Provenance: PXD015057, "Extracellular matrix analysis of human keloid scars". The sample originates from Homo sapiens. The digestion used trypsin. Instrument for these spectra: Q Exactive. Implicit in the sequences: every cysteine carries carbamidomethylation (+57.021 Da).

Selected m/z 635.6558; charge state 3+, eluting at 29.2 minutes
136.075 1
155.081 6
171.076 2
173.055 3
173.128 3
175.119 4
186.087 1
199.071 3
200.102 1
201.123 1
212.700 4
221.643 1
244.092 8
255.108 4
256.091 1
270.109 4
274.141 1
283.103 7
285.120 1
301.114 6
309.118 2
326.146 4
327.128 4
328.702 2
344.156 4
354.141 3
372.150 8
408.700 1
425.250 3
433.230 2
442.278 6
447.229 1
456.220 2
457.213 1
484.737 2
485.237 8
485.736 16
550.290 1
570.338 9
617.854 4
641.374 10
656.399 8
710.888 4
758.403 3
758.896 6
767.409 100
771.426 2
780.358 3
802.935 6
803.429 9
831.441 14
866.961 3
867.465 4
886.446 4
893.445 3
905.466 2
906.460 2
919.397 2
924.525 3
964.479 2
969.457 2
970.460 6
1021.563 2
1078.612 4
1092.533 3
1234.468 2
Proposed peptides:
1. GDAGAP[+15.9949]GERGPP[+15.9949]GLAGAPGLR 75%
Measured neutral mass: 1903.946 Da
Marked peaks:
767.409: y16++
831.441: y18++
641.374: y7+
570.338: y6+
244.092: b3+
372.150: b5+
283.103: b4-H2O+
442.278: y4+
802.935: y17++
301.114: b4+
758.896: y16-NH3++
155.081: int(GP)
1078.612: y12+
867.465: y19++ M+1
710.888: y15++
175.119: y1+
344.156: a5+
617.854: y13++
924.525: y10+
173.055: b2+
866.961: y19++
425.250: y4-NH3+
354.141: b5-H2O+
758.403: y16-H2O++
456.220: int(P[+15.9949]GER)
171.076: int(P[+15.9949]G)
200.102: int(AGA)
221.643: y4++